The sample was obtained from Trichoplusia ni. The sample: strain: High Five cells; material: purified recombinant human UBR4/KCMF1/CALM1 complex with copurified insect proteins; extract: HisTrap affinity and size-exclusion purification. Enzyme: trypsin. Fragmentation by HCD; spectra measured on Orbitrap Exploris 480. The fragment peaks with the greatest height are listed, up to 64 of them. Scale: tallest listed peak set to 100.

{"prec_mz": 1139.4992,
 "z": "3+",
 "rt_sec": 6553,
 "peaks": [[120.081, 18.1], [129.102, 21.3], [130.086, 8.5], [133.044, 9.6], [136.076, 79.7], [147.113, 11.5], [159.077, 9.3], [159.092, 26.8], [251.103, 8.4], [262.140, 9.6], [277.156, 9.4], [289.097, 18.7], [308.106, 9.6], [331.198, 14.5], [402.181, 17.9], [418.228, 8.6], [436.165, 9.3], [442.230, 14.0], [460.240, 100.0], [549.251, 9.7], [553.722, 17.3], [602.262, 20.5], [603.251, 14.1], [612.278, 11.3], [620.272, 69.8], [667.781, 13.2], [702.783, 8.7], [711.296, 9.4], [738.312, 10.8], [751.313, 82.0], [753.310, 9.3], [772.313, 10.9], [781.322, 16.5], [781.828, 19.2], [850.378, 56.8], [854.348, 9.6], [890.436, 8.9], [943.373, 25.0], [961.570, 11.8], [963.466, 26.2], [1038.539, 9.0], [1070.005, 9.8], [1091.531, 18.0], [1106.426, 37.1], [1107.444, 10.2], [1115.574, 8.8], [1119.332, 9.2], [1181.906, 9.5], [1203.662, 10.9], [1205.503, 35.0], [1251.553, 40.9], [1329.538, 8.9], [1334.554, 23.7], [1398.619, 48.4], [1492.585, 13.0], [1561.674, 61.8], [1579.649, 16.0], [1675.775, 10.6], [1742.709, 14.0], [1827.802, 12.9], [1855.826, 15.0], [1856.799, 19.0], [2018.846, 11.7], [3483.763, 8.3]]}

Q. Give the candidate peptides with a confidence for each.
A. YRYEC(cam)GNYVESASYLYFC(cam)QLVMC(cam)PTDK, 0.99

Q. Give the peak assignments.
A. y1 = 147.113 | y2 = 262.140 | y4 = 460.240 | y5 = 620.272 | y6 = 751.313 | y7 = 850.378 | y8 = 963.466 | y9 = 1091.531 | y10 = 1251.553 | y11 = 1398.619 | y12 = 1561.674 | b4 = 612.278 | b5 = 772.313 | b7 = 943.373 | b8 = 1106.426 | b8^2 = 553.722 | b9 = 1205.503 | b9^2 = 603.251 | b10 = 1334.554 | b10^2 = 667.781 | b11^2 = 711.296 | b13 = 1579.649 | b14 = 1742.709 | b16 = 2018.846 | y1-H2O = 129.102 | y1-NH3 = 130.086 | y4-H2O = 442.230 | y5-H2O = 602.262 | b11-NH3^2 = 702.783 | b13-H2O^2 = 781.322 | internal-SA = 159.077 | internal-SY = 251.103 | internal-YL = 277.156 | internal-C(cam)Q = 289.097 | internal-FC(cam) = 308.106 | internal-C(cam)QL = 402.181 | internal-FC(cam)Q = 436.165 | internal-FC(cam)QL = 549.251 | Imm-F = 120.081 | Imm-C(cam) = 133.044 | Imm-Y = 136.076 | b13-H2O^2 13C = 781.828

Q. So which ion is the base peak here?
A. m/z 460.240 corresponds to y4, i.e. the last 4 residues (PTDK), charge 1+.

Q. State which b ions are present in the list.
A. b4, b5, b7, b8, b9, b10, b11, b13, b14 and b16.